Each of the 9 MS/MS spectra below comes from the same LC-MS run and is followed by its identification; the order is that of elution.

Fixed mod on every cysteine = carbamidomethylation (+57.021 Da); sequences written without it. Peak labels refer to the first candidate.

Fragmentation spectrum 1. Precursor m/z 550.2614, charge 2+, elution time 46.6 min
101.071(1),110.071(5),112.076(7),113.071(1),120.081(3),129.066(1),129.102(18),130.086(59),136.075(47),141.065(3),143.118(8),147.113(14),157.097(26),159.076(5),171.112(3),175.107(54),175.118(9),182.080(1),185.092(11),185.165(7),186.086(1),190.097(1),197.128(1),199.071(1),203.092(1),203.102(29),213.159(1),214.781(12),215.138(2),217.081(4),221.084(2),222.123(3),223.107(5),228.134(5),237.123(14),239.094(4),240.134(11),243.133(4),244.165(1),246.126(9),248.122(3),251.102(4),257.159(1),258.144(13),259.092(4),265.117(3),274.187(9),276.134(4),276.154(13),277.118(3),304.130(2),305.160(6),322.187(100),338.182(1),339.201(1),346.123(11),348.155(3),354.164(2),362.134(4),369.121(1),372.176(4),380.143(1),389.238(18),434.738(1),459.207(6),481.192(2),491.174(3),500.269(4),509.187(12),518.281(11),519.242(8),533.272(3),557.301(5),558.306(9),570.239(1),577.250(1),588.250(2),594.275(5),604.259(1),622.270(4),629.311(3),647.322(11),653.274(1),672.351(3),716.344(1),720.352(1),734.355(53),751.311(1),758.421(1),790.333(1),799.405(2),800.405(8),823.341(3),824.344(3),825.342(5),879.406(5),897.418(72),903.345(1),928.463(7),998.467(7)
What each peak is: 147.113 is y1, 276.154 is y2, 389.238 is y3, 518.281 is y4, 647.322 is y5, 734.355 is y6, 897.418 is y7, 998.467 is y8, 203.102 is b2, 129.102 is y1-H2O, 130.086 is y1-NH3, 258.144 is y2-H2O, 500.269 is y4-H2O, 629.311 is y5-H2O, 716.344 is y6-H2O, 879.406 is y7-H2O, 185.092 is b2-H2O, 348.155 is b3-H2O, 175.107 is a2, 199.071 is int(SE-H2O), 215.138 is int(EL-CO), 217.081 is int(SE), 223.107 is int(YS-CO), 237.123 is int(TY-CO), 243.133 is int(EL), 251.102 is int(YS), 259.092 is int(EE), 265.117 is int(TY), 346.123 is int(SEE), 354.164 is int(EEL-H2O), 362.134 is int(YSE-H2O), 372.176 is int(EEL), 380.143 is int(YSE), 459.207 is int(SEEL), 481.192 is int(TYSE), 509.187 is int(YSEE), 136.075 is immonium Y
Best candidate: TTYSEELEK, firm, 99%
Modified residues: none | Precursor error: +0.1 ppm | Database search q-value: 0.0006

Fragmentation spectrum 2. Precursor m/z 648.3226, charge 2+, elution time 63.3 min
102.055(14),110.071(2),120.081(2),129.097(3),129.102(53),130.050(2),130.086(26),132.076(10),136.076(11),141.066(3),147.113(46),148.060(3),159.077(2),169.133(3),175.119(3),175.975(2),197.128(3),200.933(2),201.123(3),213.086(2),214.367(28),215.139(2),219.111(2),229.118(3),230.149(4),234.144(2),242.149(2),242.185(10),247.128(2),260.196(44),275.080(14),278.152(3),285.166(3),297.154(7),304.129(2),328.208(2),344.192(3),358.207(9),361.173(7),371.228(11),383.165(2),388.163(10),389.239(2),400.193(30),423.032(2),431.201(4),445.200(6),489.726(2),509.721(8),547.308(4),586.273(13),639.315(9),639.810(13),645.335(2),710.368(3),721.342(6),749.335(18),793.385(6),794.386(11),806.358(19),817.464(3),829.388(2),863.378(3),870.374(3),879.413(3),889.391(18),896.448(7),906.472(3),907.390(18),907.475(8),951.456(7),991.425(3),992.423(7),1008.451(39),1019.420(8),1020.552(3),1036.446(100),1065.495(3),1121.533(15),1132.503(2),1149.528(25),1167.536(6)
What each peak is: 147.113 is y1, 260.196 is y2, 389.239 is y3, 547.308 is y5, 710.368 is y6, 896.448 is y7, 285.166 is b2, 400.193 is b3, 586.273 is b4, 749.335 is b5, 806.358 is b6, 1036.446 is b8, 1149.528 is b9, 129.102 is y1-H2O, 130.086 is y1-NH3, 242.185 is y2-H2O, 371.228 is y3-H2O, 1121.533 is y9-H2O, 383.165 is b3-NH3, 889.391 is b7-H2O, 445.200 is b7-H2O 2+, 1019.420 is b8-NH3, 509.721 is b8-H2O 2+, 1132.503 is b9-NH3, 721.342 is a5, 1008.451 is a8, 639.315 is parent-H2O 2+, 639.810 is parent-NH3 2+, 141.066 is int(GT-H2O), 159.077 is int(GT), 102.055 is immonium E, 136.076 is immonium Y
Best candidate: RQDWYGTELK, firm, 99%
Modified residues: none | Precursor error: +0.0 ppm | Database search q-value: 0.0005

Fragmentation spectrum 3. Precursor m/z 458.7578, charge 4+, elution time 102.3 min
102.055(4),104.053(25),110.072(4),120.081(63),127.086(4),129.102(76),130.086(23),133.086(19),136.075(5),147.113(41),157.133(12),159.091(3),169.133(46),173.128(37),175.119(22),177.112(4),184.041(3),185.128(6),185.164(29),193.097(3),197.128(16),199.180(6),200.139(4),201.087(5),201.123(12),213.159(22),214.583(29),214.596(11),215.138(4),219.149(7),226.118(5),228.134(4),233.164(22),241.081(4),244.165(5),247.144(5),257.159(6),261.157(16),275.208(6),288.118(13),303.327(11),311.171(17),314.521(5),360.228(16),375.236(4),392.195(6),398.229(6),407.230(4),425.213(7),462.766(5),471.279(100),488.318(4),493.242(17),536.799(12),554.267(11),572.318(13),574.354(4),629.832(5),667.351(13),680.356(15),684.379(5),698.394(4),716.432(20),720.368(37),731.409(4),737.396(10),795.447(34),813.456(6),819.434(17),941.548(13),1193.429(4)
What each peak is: 147.113 is y1, 275.208 is y2, 941.548 is y8, 471.279 is y8 2+, 314.521 is y8 3+, 536.799 is y9 2+, 572.318 is y10 2+, 680.356 is y12 2+, 213.159 is b2, 360.228 is b3, 574.354 is b5, 629.832 is b11 2+, 129.102 is y1-H2O, 130.086 is y1-NH3, 462.766 is y8-NH3 2+, 185.164 is a2, 288.118 is int(TDA), 554.267 is int(PNRGE), 667.351 is int(PNRGEL), 102.055 is immonium E, 104.053 is immonium M, 120.081 is immonium F
Best candidate: IVFLTDAMPNRGELKK, firm, 99%
Modified residues: none | Precursor error: -0.3 ppm | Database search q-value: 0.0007

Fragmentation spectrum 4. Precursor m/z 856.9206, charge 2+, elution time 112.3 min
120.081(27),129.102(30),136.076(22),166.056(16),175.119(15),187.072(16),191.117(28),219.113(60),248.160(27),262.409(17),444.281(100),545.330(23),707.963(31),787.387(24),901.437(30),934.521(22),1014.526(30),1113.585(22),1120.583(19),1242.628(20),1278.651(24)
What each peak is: 248.160 is y2, 444.281 is y4, 545.330 is y5, 934.521 is y8, 1120.583 is y10, 1278.651 is y12, 219.113 is b2, 129.102 is y1-H2O, 191.117 is a2, 187.072 is int(GE), 120.081 is immonium F
Best candidate: FATDGTGEFEITPVTK, good, 90%
Modified residues: none | Precursor error: -2.2 ppm | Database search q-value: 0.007

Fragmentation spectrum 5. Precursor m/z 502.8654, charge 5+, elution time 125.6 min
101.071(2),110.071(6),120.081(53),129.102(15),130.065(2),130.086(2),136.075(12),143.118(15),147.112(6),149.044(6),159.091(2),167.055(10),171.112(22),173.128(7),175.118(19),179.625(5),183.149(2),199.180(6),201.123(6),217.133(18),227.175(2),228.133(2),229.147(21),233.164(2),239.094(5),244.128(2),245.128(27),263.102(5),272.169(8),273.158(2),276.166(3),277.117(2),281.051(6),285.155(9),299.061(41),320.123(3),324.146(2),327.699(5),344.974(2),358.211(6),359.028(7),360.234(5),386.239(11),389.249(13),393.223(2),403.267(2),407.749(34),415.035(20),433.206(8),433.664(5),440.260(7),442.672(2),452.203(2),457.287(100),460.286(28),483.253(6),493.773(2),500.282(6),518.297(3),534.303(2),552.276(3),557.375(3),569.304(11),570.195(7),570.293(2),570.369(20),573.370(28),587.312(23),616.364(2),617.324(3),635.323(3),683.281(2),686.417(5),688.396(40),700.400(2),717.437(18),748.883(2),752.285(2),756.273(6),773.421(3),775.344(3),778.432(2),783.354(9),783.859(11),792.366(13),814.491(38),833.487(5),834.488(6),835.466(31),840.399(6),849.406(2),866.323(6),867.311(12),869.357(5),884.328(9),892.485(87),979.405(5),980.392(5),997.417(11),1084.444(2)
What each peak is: 175.118 is y1, 360.234 is y3, 457.287 is y4, 229.147 is y4 2+, 570.369 is y5, 717.437 is y6, 814.491 is y7, 407.749 is y7 2+, 272.169 is y7 3+, 748.883 is y13 2+, 273.158 is b3, 386.239 is b4, 500.282 is b5, 587.312 is b6, 700.400 is b7, 792.366 is b14 2+, 440.260 is y4-NH3, 483.253 is b5-NH3, 569.304 is b6-H2O, 285.155 is b6-H2O 2+, 783.354 is b14-H2O 2+, 783.859 is b14-NH3 2+, 840.399 is b15-NH3 2+, 143.118 is int(GI-CO), 171.112 is int(GI), 173.128 is int(SL-CO), 201.123 is int(SL), 217.133 is int(PF-CO), 228.133 is int(IN), 245.128 is int(PF), 324.146 is int(WH), 358.211 is int(IPF), 452.203 is int(QWH), 101.071 is immonium Q, 110.071 is immonium H, 120.081 is immonium F, 159.091 is immonium W
Best candidate: KSGINSLQWHMGEDIPFIPGKR, firm, 99%
Modified residues: none | Precursor error: +0.2 ppm | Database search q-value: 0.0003

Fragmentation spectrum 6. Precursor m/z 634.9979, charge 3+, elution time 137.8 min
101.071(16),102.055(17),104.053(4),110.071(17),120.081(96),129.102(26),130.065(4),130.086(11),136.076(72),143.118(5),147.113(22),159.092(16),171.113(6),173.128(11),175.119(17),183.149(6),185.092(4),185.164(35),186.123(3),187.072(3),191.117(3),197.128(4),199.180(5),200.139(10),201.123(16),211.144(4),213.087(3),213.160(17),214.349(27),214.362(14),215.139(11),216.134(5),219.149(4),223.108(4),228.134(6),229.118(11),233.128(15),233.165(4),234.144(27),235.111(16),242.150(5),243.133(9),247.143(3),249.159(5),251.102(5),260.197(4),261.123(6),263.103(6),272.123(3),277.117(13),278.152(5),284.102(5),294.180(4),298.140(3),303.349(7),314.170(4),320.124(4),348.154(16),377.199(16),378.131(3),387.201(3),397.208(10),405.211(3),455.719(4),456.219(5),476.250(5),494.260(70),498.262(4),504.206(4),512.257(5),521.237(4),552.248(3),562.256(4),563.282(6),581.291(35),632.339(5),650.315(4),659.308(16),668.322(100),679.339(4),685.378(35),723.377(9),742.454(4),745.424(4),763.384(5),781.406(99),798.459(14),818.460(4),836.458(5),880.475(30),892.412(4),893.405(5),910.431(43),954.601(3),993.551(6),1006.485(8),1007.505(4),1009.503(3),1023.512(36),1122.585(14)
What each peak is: 147.113 is y1, 234.144 is y2, 397.208 is y3, 494.260 is y4, 581.291 is y5, 668.322 is y6, 781.406 is y7, 880.475 is y8, 993.551 is y9, 521.237 is b4, 261.123 is b4 2+, 910.431 is b7, 455.719 is b7 2+, 1023.512 is b8, 512.257 is b8 2+, 1122.585 is b9, 129.102 is y1-H2O, 130.086 is y1-NH3, 216.134 is y2-H2O, 476.250 is y4-H2O, 563.282 is y5-H2O, 650.315 is y6-H2O, 504.206 is b4-NH3, 763.384 is b6-H2O, 892.412 is b7-H2O, 893.405 is b7-NH3, 1006.485 is b8-NH3, 251.102 is a2, 173.128 is int(IS-CO), 185.092 is int(SP), 185.164 is int(LV-CO), 200.139 is int(NL-CO), 201.123 is int(IS), 213.160 is int(LV), 215.139 is int(EL-CO), 228.134 is int(NL), 243.133 is int(EL), 272.123 is int(SSP), 277.117 is int(FE), 348.154 is int(SPY), 102.055 is immonium E, 120.081 is immonium F, 136.076 is immonium Y
Best candidate: YDKNLFELVISSPYSK, firm, 99%
Modified residues: none | Precursor error: -2.9 ppm | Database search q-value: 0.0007

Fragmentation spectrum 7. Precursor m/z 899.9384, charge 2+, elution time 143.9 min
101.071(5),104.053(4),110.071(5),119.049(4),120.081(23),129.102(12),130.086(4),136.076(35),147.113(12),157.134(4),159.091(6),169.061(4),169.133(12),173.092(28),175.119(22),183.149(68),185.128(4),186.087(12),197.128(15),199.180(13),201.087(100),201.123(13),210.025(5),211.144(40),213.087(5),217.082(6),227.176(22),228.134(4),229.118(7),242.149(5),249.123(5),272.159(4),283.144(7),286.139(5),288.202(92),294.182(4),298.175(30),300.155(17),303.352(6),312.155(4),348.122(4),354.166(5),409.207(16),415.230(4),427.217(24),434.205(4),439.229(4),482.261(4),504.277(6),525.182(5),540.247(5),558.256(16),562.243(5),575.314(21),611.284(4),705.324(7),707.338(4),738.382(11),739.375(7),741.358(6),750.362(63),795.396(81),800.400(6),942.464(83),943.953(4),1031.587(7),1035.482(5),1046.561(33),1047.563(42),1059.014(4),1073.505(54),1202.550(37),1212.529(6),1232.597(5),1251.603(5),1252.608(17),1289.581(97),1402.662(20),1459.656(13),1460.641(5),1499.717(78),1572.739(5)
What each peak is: 175.119 is y1, 288.202 is y2, 504.277 is y4, 575.314 is y5, 738.382 is y6, 795.396 is y7, 942.464 is y8, 1073.505 is y9, 1202.550 is y10, 1289.581 is y11, 1402.662 is y12, 1499.717 is y13, 750.362 is y13 2+, 201.087 is b2, 300.155 is b3, 741.358 is y13-H2O 2+, 173.092 is a2, 272.159 is a3, 169.133 is int(VP-CO), 183.149 is int(PL-CO), 197.128 is int(VP), 201.123 is int(LS), 211.144 is int(PL), 217.082 is int(SE), 229.118 is int(EV), 298.175 is int(PLS), 348.122 is int(SEM), 427.217 is int(PLSE), 558.256 is int(PLSEM), 705.324 is int(PLSEMF), 104.053 is immonium M, 120.081 is immonium F, 136.076 is immonium Y
Best candidate: AEVPLSEMFGYATDLR, firm, 99%
Modified residues: none | Precursor error: +0.8 ppm | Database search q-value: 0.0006

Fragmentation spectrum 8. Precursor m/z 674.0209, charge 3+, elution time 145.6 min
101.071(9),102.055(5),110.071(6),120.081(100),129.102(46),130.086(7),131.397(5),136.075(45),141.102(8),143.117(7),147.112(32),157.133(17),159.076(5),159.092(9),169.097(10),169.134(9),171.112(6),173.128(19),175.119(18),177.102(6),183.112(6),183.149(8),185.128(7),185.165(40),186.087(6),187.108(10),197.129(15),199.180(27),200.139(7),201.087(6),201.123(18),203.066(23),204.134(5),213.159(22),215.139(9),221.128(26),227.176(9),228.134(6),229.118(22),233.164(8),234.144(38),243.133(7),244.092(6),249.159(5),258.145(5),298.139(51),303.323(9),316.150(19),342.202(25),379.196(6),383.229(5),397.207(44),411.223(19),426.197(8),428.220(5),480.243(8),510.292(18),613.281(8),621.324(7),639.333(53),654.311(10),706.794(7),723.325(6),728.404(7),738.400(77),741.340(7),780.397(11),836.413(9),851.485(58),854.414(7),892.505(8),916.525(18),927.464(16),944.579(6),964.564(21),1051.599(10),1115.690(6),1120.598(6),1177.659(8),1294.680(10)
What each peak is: 147.112 is y1, 234.144 is y2, 397.207 is y3, 510.292 is y4, 639.333 is y5, 738.400 is y6, 851.485 is y7, 964.564 is y8, 1051.599 is y9, 1294.680 is y11, 203.066 is b2, 316.150 is b3, 613.281 is b6, 129.102 is y1-H2O, 130.086 is y1-NH3, 379.196 is y3-H2O, 621.324 is y5-H2O, 298.139 is b3-H2O, 141.102 is int(PA-CO), 169.097 is int(PA), 173.128 is int(SL-CO), 183.112 is int(SL-H2O), 185.165 is int(IV-CO), 199.180 is int(LI-CO), 200.139 is int(IN-CO), 201.087 is int(AE), 201.123 is int(SL), 213.159 is int(IV), 215.139 is int(EI-CO), 227.176 is int(LI), 228.134 is int(IN), 229.118 is int(DL), 243.133 is int(EI), 244.092 is int(NE), 342.202 is int(IVE), 411.223 is int(LPAE), 654.311 is int(PAEINE), 102.055 is immonium E, 136.075 is immonium Y
Best candidate: SDLPAEINESLIVELYSK, firm, 99%
Modified residues: none | Precursor error: -0.2 ppm | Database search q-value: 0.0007

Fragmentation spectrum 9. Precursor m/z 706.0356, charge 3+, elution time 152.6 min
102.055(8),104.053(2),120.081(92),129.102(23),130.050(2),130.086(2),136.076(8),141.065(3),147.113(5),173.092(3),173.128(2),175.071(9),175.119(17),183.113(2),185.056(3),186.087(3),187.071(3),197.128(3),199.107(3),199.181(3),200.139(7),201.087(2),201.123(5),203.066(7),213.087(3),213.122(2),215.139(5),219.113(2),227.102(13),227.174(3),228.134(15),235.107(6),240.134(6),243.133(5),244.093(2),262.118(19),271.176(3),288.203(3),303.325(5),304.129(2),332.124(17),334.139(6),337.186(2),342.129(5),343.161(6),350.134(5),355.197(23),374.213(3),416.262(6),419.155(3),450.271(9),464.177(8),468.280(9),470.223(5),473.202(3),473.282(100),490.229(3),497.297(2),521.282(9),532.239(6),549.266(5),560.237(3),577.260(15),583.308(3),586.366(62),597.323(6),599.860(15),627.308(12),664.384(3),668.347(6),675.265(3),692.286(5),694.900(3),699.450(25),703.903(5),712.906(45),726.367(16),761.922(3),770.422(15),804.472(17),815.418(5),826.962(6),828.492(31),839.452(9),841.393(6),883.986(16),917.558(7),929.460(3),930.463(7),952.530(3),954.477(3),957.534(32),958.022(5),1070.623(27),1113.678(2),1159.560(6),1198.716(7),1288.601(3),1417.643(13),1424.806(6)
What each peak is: 175.119 is y1, 288.203 is y2, 416.262 is y3, 473.282 is y4, 586.366 is y5, 699.450 is y6, 828.492 is y7, 957.534 is y8, 1070.623 is y9, 1198.716 is y10, 599.860 is y10 2+, 664.384 is y11 2+, 1424.806 is y12, 712.906 is y12 2+, 770.422 is y13 2+, 826.962 is y14 2+, 883.986 is y15 2+, 203.066 is b2, 350.134 is b3, 464.177 is b4, 577.260 is b5, 692.286 is b6, 1159.560 is b10, 1288.601 is b11, 1417.643 is b12, 271.176 is y2-NH3, 703.903 is y12-H2O 2+, 185.056 is b2-H2O, 332.124 is b3-H2O, 560.237 is b5-NH3, 675.265 is b6-NH3, 175.071 is a2, 549.266 is a5, 186.087 is int(GQ), 199.107 is int(PE-CO), 199.181 is int(IL-CO), 200.139 is int(NL-CO), 213.087 is int(DP), 215.139 is int(LE-CO), 227.102 is int(PE), 227.174 is int(IL), 228.134 is int(NL), 235.107 is int(SF), 243.133 is int(LE), 262.118 is int(FN), 337.186 is int(PEK-H2O), 342.129 is int(DPE), 343.161 is int(NLD), 355.197 is int(PEK), 468.280 is int(PEKL), 470.223 is int(DPEK), 490.229 is int(FNLD), 597.323 is int(PEKLE), 726.367 is int(PEKLEE), 102.055 is immonium E, 120.081 is immonium F
Best candidate: DSFNLDPEKLEEILGQIR, firm, 99%
Modified residues: none | Precursor error: +0.1 ppm | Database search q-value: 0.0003

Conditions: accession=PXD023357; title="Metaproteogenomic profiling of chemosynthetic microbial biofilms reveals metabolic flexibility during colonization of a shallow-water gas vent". The protease here was trypsin.